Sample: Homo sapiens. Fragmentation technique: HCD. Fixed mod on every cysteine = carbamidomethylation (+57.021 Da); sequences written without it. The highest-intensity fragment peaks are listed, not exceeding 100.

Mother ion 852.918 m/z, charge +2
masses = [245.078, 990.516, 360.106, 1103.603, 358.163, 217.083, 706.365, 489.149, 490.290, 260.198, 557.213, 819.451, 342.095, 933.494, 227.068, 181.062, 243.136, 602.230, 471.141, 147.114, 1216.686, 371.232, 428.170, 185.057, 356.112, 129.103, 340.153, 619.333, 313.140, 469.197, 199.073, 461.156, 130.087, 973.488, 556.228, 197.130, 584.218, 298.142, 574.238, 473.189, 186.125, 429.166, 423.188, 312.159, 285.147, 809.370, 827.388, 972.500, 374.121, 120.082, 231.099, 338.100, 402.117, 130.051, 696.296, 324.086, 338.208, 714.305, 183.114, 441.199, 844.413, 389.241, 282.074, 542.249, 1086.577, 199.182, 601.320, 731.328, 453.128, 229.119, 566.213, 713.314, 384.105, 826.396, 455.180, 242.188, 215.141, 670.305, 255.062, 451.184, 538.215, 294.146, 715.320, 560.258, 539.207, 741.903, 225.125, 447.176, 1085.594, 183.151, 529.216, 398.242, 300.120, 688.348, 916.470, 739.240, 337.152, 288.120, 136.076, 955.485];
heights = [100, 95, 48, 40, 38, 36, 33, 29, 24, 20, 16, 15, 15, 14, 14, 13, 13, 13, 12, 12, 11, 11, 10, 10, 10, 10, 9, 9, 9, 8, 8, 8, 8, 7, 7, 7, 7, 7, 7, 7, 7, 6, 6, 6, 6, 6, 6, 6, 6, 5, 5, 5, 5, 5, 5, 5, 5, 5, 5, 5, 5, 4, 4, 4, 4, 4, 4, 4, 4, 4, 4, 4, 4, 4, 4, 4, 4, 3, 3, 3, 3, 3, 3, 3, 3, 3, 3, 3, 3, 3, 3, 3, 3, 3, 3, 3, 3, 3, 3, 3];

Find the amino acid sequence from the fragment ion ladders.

With m/z 852.918 and charge 2+, the precursor has a neutral mass of 1703.821 Da.

y ions, from the C-terminus, starting at water plus a proton (19.018):
y1 147.114: +128.096 = K
y2 260.198: +113.084 = L/I
y3 389.241: +129.043 = E
y4 490.290: +101.049 = T
y5 619.333: +129.043 = E
y6 706.365: +87.032 = S
y7 819.451: +113.086 = L/I
y8 933.494: +114.043 = N
y9 990.516: +57.022 = G
y10 1103.603: +113.087 = L/I
y11 1216.686: +113.083 = L/I
Intact peptide (MH+) less the final y ion: 488.14 = a gap, not read here

Series: b; read from: N-terminus; start: a proton (1.007):
b2 245.078: +244.071 = a mass that would fit D + E, or M(+15.99) + P
b3 360.106: +115.028 = D
b4 489.149: +129.043 = E
b5 602.230: +113.081 = L/I
b6 715.320: +113.090 = L/I

Putting the steps together: [gap 244.071]DELLGNLSETELK. This is not a full sequence. L is written for L/I.

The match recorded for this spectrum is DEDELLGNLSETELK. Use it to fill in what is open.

244.071 = DE (calculated 244.070)
Its calculated mass is 1703.810 Da, and the precursor gives 1703.821.

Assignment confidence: near certain
Peak assignments: 129.103 y1-18 | 130.087 y1-17 | 147.114 y1 | 215.141 EL-28 internal | 217.083 a2 | 225.125 EL-18 internal | 227.068 b2-18 | 231.099 ET internal | 242.188 y2-18 | 243.136 EL internal | 245.078 b2 | 260.198 y2 | 340.153 DEL-18 internal | 342.095 b3-18 | 356.112 EDE-18 internal | 358.163 DEL internal | 360.106 b3 | 371.232 y3-18 | 374.121 EDE internal | 389.241 y3 | 398.242 LLGN internal | 447.176 SETE internal | 461.156 a4 | 471.141 b4-18 | 489.149 b4 | 490.290 y4 | 574.238 a5 | 584.218 b5-18 | 601.320 y5-18 | 602.230 b5 | 619.333 y5 | 706.365 y6 | 715.320 b6 | 819.451 y7 | 916.470 y8-17 | 933.494 y8 | 972.500 y9-18 | 973.488 y9-17 | 990.516 y9 | 1085.594 y10-18 | 1086.577 y10-17 | 1103.603 y10 | 1216.686 y11